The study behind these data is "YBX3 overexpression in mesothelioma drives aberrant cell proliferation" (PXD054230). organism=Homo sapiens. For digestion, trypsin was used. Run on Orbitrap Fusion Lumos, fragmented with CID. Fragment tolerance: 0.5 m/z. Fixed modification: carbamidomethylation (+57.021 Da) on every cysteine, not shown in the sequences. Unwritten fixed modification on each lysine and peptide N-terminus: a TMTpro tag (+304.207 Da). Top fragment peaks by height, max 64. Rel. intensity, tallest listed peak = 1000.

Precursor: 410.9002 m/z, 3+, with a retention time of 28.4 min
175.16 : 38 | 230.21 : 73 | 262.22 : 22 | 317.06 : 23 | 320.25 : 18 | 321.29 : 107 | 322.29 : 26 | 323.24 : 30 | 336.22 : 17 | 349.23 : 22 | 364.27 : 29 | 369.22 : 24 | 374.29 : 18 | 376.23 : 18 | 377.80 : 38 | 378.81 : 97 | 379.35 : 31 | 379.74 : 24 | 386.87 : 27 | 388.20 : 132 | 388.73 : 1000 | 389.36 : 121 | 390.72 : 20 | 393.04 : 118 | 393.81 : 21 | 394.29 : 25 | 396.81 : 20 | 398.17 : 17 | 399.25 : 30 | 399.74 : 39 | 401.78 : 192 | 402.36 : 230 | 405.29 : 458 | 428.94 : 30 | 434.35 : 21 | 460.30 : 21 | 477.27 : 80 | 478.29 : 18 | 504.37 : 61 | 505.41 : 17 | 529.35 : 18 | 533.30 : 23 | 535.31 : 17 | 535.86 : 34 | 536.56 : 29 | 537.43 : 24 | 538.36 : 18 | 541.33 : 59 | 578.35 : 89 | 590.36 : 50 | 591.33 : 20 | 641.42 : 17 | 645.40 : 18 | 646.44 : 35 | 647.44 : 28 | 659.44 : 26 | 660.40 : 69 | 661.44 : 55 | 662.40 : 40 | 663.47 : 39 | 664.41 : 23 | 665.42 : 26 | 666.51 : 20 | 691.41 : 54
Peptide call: AQHLQSSR, very high
Elemental formula: C45[13C]7H88N16[15N]2O16 | Precursor mass error: -1.1 ppm | Matched intensity: 20% | Residues whose order the peaks leave open: A1-Q2, S7-R8
Peak identities: 405.29 (parent-H2O(3+)); 321.29 (b3(2+)); 477.27 (y4); 504.37 (b2); 590.36 (y5); 349.23 (y3); 262.22 (y2); 591.33 (y5 13C); 478.29 (y4 13C); 505.41 (b2 13C)